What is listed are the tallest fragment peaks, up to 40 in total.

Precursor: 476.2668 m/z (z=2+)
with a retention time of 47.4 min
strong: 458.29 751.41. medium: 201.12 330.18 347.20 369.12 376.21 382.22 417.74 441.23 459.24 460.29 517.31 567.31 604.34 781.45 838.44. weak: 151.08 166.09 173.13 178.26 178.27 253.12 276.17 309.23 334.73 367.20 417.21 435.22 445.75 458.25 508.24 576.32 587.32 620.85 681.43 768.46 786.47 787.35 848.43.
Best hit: ISFSGIATR [near certain]
Formula: C42H70N12O13; Calculated mass: 950.5185 Da; Matched intensity: 51%; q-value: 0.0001; Source protein: Deoxynucleotidyltransferase terminal-interacting protein 2 (DNTTIP2, Q5QJE6)
Peak annotations: a2 at 173.13; b2 at 201.12; y2 at 276.17; b3-H2O at 330.18; y3 at 347.20; y7-H2O++ at 367.20; y7++ at 376.21; b4-H2O at 417.21; b4 at 435.22; y4 at 460.29; y5 at 517.31; b6-H2O at 587.32; y6 at 604.34; y7 at 751.41; y8 at 838.44

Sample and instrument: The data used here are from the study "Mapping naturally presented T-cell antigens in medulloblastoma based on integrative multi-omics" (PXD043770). The sample derives from Homo sapiens. Conditions of this sample: material: brain tumor tissue; clinical group: medulloblastoma; extract: HLA class I immunoprecipitation (W6/32). Undigested sample; no protease applied. Setup: Orbitrap Fusion Lumos, CID.